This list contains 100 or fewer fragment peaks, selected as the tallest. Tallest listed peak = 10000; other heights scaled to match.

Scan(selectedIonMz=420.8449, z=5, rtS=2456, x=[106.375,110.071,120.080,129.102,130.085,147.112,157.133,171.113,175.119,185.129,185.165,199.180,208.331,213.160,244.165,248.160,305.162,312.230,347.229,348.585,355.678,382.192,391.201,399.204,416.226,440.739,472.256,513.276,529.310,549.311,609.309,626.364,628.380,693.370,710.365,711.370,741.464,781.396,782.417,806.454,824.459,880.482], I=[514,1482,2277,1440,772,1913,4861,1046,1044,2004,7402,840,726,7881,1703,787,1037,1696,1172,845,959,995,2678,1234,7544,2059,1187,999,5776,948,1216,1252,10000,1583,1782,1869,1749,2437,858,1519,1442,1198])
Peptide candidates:
1. ALLSTRPAPTVLVATHHSTK - 0.90
Molecular formula: C93H158N28O27
Intensity explained: 31%
Species: Toxoplasma gondii
Precursor neutral mass: 2099.188 Da
Fragment annotation: 147.11 -> y1, 248.16 -> y2, 472.26 -> y4, 609.31 -> y5, 305.16 -> y5 2+, 710.37 -> y6, 355.68 -> y6 2+, 781.40 -> y7, 391.20 -> y7 2+, 440.74 -> y8 2+, 185.13 -> b2, 129.10 -> y1-H2O, 130.09 -> y1-NH3, 382.19 -> y7-H2O 2+, 806.45 -> b16-NH3 2+, 157.13 -> a2, 110.07 -> immonium H
Probably mixed in: VLVLPSGR [z=2] - 175.12 -> y1, 213.16 -> b2, 312.23 -> b3, 416.23 -> y4, 529.31 -> y5, 628.38 -> y6, 741.46 -> y7

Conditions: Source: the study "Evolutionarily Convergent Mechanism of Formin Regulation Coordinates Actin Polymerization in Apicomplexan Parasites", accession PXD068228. In terms of species, the sample is from Toxoplasma gondii ME49. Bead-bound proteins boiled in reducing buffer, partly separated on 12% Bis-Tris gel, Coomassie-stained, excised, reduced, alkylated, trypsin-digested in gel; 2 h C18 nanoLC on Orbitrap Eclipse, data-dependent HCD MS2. The sample: strain: ME49; extract: in-gel tryptic digest. Cleavage enzyme: trypsin. Spectrometer: Orbitrap Eclipse.